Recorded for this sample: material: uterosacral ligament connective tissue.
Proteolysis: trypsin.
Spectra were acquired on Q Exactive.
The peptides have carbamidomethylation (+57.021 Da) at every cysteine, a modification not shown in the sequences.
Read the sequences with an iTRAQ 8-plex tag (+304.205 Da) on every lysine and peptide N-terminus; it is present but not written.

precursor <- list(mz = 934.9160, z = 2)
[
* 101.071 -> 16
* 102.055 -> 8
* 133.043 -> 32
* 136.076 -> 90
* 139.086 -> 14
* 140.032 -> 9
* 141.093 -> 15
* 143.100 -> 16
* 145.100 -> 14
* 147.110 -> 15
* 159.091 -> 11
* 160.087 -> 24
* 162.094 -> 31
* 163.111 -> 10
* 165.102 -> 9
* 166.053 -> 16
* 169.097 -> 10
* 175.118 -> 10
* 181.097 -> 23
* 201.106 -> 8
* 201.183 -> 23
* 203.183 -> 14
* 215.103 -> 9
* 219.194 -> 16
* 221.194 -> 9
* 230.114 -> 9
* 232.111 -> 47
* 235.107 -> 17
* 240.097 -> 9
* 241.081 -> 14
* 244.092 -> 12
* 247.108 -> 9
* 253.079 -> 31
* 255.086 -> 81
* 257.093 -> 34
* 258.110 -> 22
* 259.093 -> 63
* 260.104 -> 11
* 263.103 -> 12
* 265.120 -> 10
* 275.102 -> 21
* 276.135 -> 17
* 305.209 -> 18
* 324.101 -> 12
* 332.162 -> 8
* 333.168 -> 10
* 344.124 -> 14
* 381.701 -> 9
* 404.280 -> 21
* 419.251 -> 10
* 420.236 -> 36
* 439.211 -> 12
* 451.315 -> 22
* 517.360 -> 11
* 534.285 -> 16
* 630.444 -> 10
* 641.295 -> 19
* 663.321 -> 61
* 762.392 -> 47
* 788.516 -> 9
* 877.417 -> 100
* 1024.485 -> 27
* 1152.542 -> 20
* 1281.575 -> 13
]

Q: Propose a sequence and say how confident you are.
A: DNEVDFQEYCVF
Posterior probability: 0.99

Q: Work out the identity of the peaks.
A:
101.071 → immonium Q
102.055 → immonium E
133.043 → immonium C(cam)
136.076 → immonium Y
305.209 → cleaved tag
420.236 → b1
534.285 → b2
663.321 → b3
762.392 → b4
877.417 → b5
1024.485 → b6
1152.542 → b7
1281.575 → b8